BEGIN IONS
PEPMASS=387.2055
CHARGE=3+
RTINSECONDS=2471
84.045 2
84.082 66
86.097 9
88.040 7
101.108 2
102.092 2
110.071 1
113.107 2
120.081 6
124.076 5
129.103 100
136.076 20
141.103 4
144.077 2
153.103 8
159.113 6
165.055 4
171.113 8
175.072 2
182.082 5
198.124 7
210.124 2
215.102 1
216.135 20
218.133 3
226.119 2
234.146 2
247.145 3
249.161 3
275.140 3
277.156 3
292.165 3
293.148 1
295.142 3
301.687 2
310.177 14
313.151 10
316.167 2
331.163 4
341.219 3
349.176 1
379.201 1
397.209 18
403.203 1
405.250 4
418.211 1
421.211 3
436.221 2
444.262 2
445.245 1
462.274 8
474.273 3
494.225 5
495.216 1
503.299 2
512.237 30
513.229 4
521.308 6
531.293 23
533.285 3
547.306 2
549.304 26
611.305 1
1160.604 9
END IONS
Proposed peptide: KYLGSVDSKY (very strong)
Modifications: none | Chemical formula: C53H82N12O17 | Bonds covered: 8 of 9 | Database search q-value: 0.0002 | Protein: Phosphofurin acidic cluster sorting protein 1 (PACS1, Q6VY07) | Location: 671-680 | Observed mass: 1158.595 Da
Peak identities: Imm-K-NH3 = 84.082, y4 = 512.237, b5 = 549.304, b5-H2O = 531.293, Imm-Y = 136.076, y3 = 397.209, y2 = 310.177, internal-DSK-H2O = 313.151, Imm-L/I = 86.097, b4 = 462.274, Imm-D = 88.040, a5 = 521.308, y4-H2O = 494.225, y1 = 182.082, internal-DSK = 331.163, b3 = 405.250, b2 = 292.165, b2-NH3 = 275.140, internal-YLGS = 421.211, a1 = 101.108, b4-H2O = 444.262, y2-NH3 = 293.148, b4-NH3 = 445.245, y3-H2O = 379.201, y5 = 611.305

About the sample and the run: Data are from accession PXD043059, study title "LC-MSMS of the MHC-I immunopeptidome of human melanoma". The specimen is from Homo sapiens. Protease: none. These spectra were measured on orbitrap.